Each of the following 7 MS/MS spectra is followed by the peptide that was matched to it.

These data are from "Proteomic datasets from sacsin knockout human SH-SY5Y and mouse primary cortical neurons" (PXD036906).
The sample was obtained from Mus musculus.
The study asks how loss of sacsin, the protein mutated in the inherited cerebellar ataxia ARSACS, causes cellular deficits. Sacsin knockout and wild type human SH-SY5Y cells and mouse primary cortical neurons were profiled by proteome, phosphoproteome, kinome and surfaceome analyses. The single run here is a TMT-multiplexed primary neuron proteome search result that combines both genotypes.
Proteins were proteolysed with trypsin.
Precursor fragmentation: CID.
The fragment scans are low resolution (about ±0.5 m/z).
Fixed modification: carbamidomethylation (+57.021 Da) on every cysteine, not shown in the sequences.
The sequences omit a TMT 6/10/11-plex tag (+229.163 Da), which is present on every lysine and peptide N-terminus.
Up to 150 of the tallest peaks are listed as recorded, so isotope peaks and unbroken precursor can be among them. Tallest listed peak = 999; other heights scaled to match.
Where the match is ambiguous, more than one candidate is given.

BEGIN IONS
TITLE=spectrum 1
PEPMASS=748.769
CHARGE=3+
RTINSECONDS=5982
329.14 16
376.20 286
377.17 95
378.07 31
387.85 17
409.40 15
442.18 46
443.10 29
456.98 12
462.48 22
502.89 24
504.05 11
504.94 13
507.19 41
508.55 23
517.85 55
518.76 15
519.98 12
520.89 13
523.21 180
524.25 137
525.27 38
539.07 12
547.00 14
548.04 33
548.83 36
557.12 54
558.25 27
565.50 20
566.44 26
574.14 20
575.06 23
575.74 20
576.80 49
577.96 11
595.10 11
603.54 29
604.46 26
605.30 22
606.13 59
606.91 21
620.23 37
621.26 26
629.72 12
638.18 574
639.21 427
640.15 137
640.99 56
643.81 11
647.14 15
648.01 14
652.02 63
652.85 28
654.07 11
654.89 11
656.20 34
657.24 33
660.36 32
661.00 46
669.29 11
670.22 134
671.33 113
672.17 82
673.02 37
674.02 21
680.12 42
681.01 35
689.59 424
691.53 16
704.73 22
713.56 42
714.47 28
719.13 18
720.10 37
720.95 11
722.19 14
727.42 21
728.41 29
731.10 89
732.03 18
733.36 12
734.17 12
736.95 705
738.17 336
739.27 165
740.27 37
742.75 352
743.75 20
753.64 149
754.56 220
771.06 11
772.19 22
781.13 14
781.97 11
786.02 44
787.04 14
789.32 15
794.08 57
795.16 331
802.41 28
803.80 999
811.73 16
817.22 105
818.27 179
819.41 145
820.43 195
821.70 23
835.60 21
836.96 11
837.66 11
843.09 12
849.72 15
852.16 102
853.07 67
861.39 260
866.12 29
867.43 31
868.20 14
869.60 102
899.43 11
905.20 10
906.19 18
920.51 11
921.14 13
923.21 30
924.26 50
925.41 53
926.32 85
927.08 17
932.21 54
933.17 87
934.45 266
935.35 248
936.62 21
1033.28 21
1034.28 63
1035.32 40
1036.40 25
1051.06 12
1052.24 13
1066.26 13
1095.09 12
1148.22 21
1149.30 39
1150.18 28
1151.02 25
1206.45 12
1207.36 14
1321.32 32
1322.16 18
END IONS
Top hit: IVQALNANVWSNVVMK
Certainty: 0.90
Other contenders: none found
Source protein: Alpha- and gamma-adaptin-binding protein p34 (Aagab, Q8R2R3) | Species: Mus musculus | Order not fixed by the main ion series: I1-V2, Q3-L5, N6-W10, S11-V13
Fragment annotation: y(11)-18^2 at 736.95, precursor-18^3 at 742.75, y(1) at 376.20, b(5) at 754.56, b(13)^2 at 820.43, b(10)^2 at 670.22, b(14)^2 at 869.60, y(1)+i at 377.17, b(2) at 442.18, y(2) at 507.19

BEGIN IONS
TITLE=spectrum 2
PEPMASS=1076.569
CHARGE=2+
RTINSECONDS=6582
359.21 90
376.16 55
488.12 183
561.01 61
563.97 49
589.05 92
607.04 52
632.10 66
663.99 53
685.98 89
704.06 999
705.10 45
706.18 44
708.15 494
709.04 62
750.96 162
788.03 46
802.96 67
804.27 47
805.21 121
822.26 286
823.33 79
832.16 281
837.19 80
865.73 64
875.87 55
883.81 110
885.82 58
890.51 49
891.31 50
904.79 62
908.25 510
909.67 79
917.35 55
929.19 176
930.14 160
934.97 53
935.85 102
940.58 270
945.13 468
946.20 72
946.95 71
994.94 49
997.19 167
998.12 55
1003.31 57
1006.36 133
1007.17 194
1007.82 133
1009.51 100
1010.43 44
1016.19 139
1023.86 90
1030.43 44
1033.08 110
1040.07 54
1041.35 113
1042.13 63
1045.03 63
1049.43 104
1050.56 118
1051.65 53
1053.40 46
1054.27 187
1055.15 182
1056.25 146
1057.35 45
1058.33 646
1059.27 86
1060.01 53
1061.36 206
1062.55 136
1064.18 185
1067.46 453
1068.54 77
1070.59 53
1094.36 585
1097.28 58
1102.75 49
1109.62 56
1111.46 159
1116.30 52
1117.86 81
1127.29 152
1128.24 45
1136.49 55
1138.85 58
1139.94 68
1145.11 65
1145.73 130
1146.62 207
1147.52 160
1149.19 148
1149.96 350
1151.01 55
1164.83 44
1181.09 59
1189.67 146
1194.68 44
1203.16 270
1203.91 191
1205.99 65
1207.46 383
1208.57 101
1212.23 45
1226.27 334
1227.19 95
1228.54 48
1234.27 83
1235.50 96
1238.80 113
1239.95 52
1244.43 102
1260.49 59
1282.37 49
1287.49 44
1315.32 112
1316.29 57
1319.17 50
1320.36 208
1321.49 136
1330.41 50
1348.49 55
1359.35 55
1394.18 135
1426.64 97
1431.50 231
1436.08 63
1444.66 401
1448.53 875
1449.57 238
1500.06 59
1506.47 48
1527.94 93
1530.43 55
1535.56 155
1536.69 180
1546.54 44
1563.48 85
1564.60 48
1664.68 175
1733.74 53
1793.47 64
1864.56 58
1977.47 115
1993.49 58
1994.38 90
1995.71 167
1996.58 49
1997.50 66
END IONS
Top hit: EETDQLLSVAEGSYLIR
Certainty: 0.99
Other contenders: none found
Source protein: N-chimaerin (Chn1, Q91V57) | Species: Mus musculus | Order not fixed by the main ion series: E1-E2, S8-V9, G12-L15, I16-R17
Fragment annotation: b(4) at 704.06, y(13) at 1448.53, b(7) at 1058.33, y(10) at 1094.36, y(8) at 908.25, y(6) at 708.15, b(6) at 945.13, precursor-18^2 at 1067.46, b(11) at 1444.66, y(11) at 1207.46, b(5) at 832.16, y(13)+i at 1449.57, b(2) at 488.12, y(15) at 1664.68, b(8)-18 at 1127.29, b(7)-17 at 1041.35, b(10) at 1315.32, b(9) at 1244.43, y(11)+i at 1208.57, b(3) at 589.05, b(7)+i at 1059.27, y(14) at 1563.48, y(7) at 837.19, b(6)+i at 946.20, y(6)+i at 709.04, a(3) at 561.01, b(15) at 1864.56, b(10)+i at 1316.29, a(6) at 917.35, b(14)-18 at 1733.74, y(8)-17 at 891.31, y(14)+i at 1564.60, b(4)+i at 705.10, a(7) at 1030.43, a(10) at 1287.49, y(14)-17 at 1546.54

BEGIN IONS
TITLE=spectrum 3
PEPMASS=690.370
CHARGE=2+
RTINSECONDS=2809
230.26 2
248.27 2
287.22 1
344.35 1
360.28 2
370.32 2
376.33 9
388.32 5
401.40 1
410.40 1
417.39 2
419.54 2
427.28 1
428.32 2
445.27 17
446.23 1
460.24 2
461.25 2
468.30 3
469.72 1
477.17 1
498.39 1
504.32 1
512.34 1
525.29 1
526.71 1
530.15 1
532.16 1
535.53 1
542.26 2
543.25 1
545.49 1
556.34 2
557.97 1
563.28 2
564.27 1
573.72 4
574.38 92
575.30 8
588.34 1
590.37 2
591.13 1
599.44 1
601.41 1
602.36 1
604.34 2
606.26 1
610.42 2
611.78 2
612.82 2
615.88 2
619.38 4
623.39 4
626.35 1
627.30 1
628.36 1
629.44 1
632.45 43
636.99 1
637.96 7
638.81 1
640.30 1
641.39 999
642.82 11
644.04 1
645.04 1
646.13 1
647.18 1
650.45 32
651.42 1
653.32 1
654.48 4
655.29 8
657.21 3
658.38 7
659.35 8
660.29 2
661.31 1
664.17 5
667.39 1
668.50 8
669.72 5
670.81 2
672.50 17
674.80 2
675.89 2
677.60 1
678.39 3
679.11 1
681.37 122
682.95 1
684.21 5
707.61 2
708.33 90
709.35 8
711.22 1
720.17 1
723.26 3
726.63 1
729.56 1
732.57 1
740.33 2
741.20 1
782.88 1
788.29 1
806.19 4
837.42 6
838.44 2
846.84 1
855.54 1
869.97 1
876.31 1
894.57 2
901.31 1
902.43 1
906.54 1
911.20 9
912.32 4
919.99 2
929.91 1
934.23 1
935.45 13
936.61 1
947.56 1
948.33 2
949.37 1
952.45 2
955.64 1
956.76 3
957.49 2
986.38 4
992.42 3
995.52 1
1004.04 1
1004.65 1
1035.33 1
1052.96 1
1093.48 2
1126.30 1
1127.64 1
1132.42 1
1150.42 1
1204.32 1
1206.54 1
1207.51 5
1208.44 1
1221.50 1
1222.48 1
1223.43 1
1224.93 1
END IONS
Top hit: GTGPPS[Phospho]PTK
Certainty: 0.90
Other contenders: none found
Source protein: Tubulinyl-Tyr carboxypeptidase 1 (Vash1, Q8C1W1) | Species: Mus musculus | Order not fixed by the main ion series: G1-S6, P7-K9
Fragment annotation: precursor-98^2 at 641.39, precursor-18^2 at 681.37, y(3) at 574.38, b(6)-98 at 708.33, b(6)-98+i at 709.35, y(3)+i at 575.30

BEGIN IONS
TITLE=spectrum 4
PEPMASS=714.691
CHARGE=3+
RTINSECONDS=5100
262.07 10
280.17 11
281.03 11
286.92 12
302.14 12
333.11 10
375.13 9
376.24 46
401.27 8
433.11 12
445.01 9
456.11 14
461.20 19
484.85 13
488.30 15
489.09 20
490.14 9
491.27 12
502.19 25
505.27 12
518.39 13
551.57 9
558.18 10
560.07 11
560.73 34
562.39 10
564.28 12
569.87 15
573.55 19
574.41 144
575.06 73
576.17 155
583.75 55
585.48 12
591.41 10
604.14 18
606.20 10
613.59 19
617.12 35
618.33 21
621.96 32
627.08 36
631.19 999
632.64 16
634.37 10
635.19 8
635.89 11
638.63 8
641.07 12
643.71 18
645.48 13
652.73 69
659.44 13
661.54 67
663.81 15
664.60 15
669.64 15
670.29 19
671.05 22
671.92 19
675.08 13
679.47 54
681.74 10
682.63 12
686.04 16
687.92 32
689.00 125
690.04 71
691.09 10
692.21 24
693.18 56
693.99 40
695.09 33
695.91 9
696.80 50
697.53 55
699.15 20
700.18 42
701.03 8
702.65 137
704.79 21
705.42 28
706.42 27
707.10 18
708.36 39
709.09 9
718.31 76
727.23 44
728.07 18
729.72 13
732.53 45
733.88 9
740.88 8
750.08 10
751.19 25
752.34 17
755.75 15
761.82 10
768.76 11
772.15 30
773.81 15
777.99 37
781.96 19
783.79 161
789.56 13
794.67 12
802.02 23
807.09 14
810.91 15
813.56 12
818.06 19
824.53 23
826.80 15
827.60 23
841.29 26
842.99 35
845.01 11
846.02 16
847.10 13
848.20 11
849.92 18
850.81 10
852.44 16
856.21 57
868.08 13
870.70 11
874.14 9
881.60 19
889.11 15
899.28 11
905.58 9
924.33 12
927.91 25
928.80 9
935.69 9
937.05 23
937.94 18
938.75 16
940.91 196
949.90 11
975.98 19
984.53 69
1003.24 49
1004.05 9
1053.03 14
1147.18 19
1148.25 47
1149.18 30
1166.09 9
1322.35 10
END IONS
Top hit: LCEELEYSSLLDQASR
Certainty: 0.90
Other contenders: none found
Source protein: Oxysterol-binding protein (Osbpl7, A2A716) | Species: Mus musculus | Order not fixed by the main ion series: L1-E6, Y7-S8, S9-L10, Q13-A14
Fragment annotation: b(14)^2 at 940.91, b(11)^2 at 783.79, y(5) at 576.17, y(6) at 689.00, y(6)+i at 690.04, b(15)^2 at 984.53, b(5)-18 at 856.21, b(6) at 1003.24, b(10)^2 at 727.23, b(8)^2 at 627.08, b(12)^2 at 841.29, b(6)+i at 1004.05

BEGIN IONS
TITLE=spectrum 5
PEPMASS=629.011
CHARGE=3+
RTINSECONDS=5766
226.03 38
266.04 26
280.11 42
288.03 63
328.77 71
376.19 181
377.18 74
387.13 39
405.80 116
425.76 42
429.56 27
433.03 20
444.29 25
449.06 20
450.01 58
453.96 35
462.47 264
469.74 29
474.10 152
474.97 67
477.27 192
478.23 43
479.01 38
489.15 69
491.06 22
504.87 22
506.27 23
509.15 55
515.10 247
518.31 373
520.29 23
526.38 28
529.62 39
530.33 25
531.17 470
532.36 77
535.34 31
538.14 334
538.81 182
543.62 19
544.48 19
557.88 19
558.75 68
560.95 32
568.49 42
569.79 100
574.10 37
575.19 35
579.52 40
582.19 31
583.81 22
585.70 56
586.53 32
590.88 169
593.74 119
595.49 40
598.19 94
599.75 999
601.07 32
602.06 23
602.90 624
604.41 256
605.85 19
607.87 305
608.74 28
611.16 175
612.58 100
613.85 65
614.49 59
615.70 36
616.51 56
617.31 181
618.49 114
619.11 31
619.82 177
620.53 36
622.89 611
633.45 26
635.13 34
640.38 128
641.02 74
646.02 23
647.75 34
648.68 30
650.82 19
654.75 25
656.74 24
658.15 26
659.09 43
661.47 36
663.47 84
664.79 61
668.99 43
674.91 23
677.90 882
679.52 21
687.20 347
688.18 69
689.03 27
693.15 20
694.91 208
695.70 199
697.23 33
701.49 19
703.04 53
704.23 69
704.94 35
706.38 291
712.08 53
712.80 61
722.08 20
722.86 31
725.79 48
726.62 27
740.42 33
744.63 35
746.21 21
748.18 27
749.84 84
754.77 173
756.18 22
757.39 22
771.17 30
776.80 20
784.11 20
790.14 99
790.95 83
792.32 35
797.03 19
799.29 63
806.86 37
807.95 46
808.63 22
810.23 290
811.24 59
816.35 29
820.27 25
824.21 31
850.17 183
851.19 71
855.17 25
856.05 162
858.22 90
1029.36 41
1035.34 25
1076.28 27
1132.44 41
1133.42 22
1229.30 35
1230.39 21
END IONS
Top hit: MTPPPGPQYGVGSVLR
Certainty: 0.99
Other contenders: none found
Source protein: Protein piccolo (Pclo, Q9QYX7) | Species: Mus musculus | Order not fixed by the main ion series: M1-P5, P7-Q8, G10-V11
Fragment annotation: b(9)^2 at 599.75, b(11)^2 at 677.90, precursor-18^3 at 622.89, y(5) at 531.17, b(8)^2 at 518.31, y(7) at 687.20, y(10)^2 at 538.14, b(12)^2 at 706.38, b(6) at 810.23, y(8) at 850.17, b(9)-18^2 at 590.88, b(15)^2 at 856.05, y(4) at 474.10, b(14)-18^2 at 790.14, b(13)^2 at 749.84, y(5)+i at 532.36, y(8)+i at 851.19, y(7)+i at 688.18, y(4)+i at 474.97, y(2) at 288.03, b(6)+i at 811.24, y(11) at 1132.44, y(3) at 387.13, b(8) at 1035.34, y(11)+i at 1133.42

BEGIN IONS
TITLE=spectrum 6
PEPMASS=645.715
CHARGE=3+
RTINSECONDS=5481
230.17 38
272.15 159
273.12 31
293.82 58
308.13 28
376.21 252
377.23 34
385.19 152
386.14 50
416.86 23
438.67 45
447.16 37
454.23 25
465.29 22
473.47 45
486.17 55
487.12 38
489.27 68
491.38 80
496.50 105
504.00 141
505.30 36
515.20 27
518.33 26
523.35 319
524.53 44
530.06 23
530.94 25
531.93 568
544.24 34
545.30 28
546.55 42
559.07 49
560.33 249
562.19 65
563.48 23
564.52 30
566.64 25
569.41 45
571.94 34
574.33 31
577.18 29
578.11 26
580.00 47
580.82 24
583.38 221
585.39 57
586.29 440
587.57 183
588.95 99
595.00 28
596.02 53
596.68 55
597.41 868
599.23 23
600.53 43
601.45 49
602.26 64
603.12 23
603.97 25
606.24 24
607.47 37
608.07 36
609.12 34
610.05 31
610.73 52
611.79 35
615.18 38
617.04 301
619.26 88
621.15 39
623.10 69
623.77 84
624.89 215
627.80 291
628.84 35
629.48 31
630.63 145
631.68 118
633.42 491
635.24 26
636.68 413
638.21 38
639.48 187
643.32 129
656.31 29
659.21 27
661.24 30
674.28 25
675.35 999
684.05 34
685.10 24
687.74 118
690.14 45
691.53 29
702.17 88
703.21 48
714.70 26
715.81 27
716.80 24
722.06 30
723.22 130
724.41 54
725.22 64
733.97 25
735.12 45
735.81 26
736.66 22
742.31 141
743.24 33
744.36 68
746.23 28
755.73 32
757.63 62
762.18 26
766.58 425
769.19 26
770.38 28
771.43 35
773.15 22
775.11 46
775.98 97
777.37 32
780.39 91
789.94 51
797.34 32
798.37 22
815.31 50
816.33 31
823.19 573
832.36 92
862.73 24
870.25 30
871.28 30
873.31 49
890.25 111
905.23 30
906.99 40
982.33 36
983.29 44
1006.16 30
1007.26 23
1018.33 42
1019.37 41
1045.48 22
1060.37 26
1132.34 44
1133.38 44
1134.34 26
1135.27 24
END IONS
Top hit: LPHLWDAMVGPLK
Certainty: 0.99
Other contenders: none found
Source protein: B-TFIID TATA-box binding protein associated factor 1 (Btaf1, E9QAE3) | Species: Mus musculus | Order not fixed by the main ion series: L1-H3, W5-D6
Fragment annotation: b(10)^2 at 675.35, b(8)^2 at 597.41, b(7)^2 at 531.93, y(3) at 586.29, y(1) at 376.21, y(5) at 742.31, y(4) at 643.32, b(6)^2 at 496.50, b(12)^2 at 780.39, y(9)^2 at 623.77, y(2) at 489.27, y(1)+i at 377.23, y(5)+i at 743.24, b(3) at 577.18

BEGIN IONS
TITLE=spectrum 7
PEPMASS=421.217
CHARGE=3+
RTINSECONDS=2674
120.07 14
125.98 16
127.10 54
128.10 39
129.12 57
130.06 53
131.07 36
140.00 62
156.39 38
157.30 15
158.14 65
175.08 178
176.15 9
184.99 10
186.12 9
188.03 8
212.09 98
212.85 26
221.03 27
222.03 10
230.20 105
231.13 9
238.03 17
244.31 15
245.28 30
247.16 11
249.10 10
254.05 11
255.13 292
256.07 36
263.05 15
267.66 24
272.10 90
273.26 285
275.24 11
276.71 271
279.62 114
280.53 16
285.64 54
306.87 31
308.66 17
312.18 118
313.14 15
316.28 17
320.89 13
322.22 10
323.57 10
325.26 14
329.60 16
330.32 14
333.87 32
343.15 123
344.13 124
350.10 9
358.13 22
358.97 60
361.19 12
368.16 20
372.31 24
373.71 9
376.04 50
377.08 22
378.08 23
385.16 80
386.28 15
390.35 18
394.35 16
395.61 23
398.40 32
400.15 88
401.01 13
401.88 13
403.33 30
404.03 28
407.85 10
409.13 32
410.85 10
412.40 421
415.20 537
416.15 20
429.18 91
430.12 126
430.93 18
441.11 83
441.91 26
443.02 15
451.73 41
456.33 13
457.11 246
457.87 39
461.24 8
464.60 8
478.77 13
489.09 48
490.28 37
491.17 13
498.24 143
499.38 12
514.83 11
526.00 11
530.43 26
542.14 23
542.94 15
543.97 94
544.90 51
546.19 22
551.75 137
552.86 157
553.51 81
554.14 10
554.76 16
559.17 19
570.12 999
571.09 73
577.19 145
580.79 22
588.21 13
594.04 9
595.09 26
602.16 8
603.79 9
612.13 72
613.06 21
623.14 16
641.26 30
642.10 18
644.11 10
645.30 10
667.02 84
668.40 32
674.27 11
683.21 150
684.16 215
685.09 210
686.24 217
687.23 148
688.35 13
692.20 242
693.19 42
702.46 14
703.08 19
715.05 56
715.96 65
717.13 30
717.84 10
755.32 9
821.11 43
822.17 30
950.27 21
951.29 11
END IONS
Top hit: LSFDEEHR
Certainty: 0.99
Other contenders: none found
Source protein: Adenomatous polyposis coli protein (Apc, Q61315) | Species: Mus musculus | Order not fixed by the main ion series: L1-S2
Fragment annotation: y(4) at 570.12, precursor-18^3 at 415.20, y(4)-18^2 at 276.71, b(4) at 692.20, y(1) at 175.08, b(3) at 577.19, b(2) at 430.12, b(1) or y(5)^2 at 343.15, y(2) at 312.18, y(3) at 441.11, y(4)+i at 571.09, y(4)^2 at 285.64, b(4)+i at 693.19, y(3)+i at 441.91, b(6) at 950.27, b(2)+i at 430.93, b(6)+i at 951.29